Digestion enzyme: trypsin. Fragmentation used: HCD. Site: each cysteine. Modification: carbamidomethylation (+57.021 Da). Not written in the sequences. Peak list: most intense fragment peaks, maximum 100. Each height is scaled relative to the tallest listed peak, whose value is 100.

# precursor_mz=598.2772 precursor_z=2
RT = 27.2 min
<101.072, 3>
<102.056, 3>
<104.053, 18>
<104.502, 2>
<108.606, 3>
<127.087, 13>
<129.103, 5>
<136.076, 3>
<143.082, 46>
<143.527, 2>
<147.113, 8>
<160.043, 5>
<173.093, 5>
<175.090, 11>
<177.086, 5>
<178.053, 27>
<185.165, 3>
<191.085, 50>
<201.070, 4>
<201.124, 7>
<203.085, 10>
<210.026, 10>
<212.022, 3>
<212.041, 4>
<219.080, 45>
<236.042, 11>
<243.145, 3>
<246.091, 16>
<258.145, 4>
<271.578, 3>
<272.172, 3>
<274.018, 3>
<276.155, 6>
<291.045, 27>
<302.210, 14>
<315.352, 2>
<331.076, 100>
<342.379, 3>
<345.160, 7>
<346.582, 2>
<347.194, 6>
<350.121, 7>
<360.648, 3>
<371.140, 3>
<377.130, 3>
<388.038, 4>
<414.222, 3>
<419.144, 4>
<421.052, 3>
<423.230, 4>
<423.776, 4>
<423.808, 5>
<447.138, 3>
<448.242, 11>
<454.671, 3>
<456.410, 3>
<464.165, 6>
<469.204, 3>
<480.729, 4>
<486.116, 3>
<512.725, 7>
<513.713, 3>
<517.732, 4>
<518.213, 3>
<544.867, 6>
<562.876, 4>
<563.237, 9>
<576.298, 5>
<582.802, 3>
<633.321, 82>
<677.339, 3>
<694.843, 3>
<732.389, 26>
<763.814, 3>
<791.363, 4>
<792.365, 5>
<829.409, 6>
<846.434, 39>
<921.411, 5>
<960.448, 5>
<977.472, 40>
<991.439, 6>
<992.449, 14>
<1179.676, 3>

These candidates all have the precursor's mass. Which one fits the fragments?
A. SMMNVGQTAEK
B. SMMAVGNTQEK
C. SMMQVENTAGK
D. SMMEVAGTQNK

Answer: A (SMMNVGQTAEK). Per candidate, the matched b and y ions number 13 for A, 6 for B, 5 for C and 5 for D.

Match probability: 99%
Interpreted peaks: Q immonium 101.072 | E immonium 102.056 | M immonium 104.053 | y1-H2O 129.103 | y1 147.113 | int. TA 173.093 | a2 191.085 | b2-H2O 201.070 | b2 219.080 | int. MN 246.091 | y2-H2O 258.145 | y2 276.155 | int. MNV 345.160 | y3 347.194 | b3 350.121 | int. MMN 377.130 | b4-NH3 447.138 | y4 448.242 | b4 464.165 | y9-NH3++ 480.729 | b5 563.237 | y5 576.298 | y6 633.321 | y7 732.389 | y8-NH3 829.409 | y8 846.434 | y9-NH3 960.448 | y9 977.472